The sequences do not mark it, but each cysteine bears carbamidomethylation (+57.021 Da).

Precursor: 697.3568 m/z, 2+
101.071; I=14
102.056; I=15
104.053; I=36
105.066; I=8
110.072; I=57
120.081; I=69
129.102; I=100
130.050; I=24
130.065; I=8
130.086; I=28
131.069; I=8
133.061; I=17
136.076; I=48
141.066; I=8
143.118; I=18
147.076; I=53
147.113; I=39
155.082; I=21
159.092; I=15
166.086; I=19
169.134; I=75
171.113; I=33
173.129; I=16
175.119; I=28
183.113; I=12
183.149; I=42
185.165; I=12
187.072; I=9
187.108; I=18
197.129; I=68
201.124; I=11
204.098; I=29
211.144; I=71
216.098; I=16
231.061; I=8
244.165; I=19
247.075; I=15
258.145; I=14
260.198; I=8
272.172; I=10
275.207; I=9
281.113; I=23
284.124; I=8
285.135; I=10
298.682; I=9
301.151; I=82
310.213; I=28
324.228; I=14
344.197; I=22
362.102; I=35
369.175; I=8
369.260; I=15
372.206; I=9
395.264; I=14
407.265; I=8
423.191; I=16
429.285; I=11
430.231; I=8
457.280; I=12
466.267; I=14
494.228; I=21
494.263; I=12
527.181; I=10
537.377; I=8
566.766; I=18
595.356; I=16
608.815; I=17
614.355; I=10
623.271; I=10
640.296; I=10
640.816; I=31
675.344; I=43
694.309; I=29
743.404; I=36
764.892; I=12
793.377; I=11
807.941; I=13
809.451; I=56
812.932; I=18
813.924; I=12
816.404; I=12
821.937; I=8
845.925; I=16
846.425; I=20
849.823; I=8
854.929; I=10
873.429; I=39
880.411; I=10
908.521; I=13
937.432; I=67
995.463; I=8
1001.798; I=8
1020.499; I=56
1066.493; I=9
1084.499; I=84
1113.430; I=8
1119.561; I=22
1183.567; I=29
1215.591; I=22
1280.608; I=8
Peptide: LPVFGSVAEAM[Oxidation]EK, secure, 99%
Modifications: oxidation on M11 | Mass error: +2.3 ppm | Share of listed intensity explained: 40% | Source protein: Succinate--CoA ligase [ADP-forming] subunit alpha (sucD, P9WGC7) | Location: 63-75 | Species: Mycobacterium tuberculosis
Annotation: 102.056: immonium E, 104.053: immonium M, 120.081: immonium F, 129.102: y1-H2O, 130.086: y1-NH3, 147.113: y1, 183.149: a2, 211.144: b2, 258.145: y2-H2O, 310.213: b3, 344.197: int. PVF, 423.191: y3, 429.285: a4, 430.231: y4-CH4SO, 457.280: b4, 494.228: y4, 608.815: y12-CH4SO++, 623.271: y5, 640.816: y12++, 694.309: y6, 793.377: y7, 873.429: y9-CH4SO, 880.411: y8, 937.432: y9, 1020.499: y10-CH4SO, 1066.493: y10-H2O, 1084.499: y10, 1183.567: y11

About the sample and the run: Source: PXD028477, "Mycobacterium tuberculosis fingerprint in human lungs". Species listed for the study: Homo sapiens and Mycobacterium tuberculosis H37Rv. The protein sample was treated with trypsin for digestion. Instrument = Q Exactive HF-X.